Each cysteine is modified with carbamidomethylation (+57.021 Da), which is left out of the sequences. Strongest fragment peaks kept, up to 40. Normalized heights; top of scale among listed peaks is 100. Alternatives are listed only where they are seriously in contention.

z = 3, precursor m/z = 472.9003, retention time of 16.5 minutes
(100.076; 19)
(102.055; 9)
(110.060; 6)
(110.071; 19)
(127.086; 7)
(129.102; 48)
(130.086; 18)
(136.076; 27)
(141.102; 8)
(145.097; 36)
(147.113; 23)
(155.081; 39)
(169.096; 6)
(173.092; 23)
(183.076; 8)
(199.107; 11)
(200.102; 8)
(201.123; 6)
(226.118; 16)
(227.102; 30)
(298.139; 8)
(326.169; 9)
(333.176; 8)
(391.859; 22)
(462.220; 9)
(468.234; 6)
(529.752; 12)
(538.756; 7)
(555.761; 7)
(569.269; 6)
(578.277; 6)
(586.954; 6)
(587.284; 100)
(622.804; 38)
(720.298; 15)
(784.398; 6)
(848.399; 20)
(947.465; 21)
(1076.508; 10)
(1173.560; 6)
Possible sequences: {"ATAPEVKEEEGEK": "99%"}
Modifications: none; Elemental formula: C59H97N15O25; Monoisotopic mass: 1415.6780 Da; Error: +0.8 ppm; Share of listed intensity explained: 81%; Bonds covered: 9 of 12; Protein match: Neurofilament medium polypeptide (NEFM, P07197); Protein positions: 515-527; Precursor neutral mass: 1415.679 Da; Stretches of unproven order: A1-T2, G11-E12
Labelled peaks: [(587.284, "y10^2"), (129.102, "y1-H2O"), (155.081, "b2-H2O"), (622.804, "y11^2"), (145.097, "a2"), (227.102, "internal PE"), (173.092, "b2"), (147.113, "y1"), (391.859, "y10^3"), (947.465, "y8"), (848.399, "y7"), (130.086, "y1-NH3"), (226.118, "b3-H2O"), (720.298, "y6"), (529.752, "y9-H2O^2"), (199.107, "internal PE-CO"), (1076.508, "y9"), (462.220, "y4"), (102.055, "immonium E"), (326.169, "internal PEV"), (141.102, "internal AP-CO"), (298.139, "internal APE"), (333.176, "y3"), (538.756, "y9^2"), (169.096, "internal AP"), (578.277, "y10-H2O^2"), (1173.560, "y10")]

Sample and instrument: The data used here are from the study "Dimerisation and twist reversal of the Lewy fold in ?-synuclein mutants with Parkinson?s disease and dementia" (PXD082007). The sample derives from Homo sapiens. Experimental condition: material: brain; extract: sarkosyl-insoluble fraction; clinical group: Parkinson's disease; method: label-free LC-MS/MS, Q Exactive Plus. The sample was digested using trypsin. These are HCD spectra.